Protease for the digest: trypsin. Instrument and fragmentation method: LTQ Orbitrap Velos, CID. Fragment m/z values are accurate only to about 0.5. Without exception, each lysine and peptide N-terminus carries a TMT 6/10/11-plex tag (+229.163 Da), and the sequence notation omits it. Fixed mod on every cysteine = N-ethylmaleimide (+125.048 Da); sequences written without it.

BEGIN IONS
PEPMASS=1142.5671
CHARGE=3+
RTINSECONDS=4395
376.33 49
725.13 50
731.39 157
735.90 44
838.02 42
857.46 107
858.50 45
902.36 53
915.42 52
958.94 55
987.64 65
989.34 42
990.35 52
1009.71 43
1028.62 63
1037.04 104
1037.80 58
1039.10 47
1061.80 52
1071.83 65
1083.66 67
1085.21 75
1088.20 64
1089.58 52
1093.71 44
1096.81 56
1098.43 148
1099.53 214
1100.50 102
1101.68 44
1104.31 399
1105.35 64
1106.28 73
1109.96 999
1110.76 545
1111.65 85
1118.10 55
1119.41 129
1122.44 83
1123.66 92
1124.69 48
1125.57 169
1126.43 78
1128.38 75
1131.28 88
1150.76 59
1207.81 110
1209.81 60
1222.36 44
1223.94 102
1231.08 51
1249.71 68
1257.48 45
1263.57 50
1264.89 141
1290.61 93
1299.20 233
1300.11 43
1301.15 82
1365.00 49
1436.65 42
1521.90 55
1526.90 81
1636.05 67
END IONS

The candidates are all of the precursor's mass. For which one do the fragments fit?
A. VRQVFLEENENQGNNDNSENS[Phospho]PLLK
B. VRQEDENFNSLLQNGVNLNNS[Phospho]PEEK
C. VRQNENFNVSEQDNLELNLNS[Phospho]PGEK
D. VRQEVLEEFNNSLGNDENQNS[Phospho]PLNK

Selected: B, VRQEDENFNSLLQNGVNLNNS[Phospho]PEEK. Ion types: b and y; matched: 7 for A, 17 for B, 4 for C and 7 for D.

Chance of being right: 98%
Assignments: 376.33 y1 | 731.39 y4 | 838.02 b12++ | 857.46 b5 | 858.50 b5 M+1 | 958.94 b14++ | 987.64 b15++ | 1037.04 b16++ | 1109.96 prec-H3PO4+++ | 1150.76 b18++ | 1207.81 b19++ | 1264.89 b20++ | 1299.20 b21-H3PO4++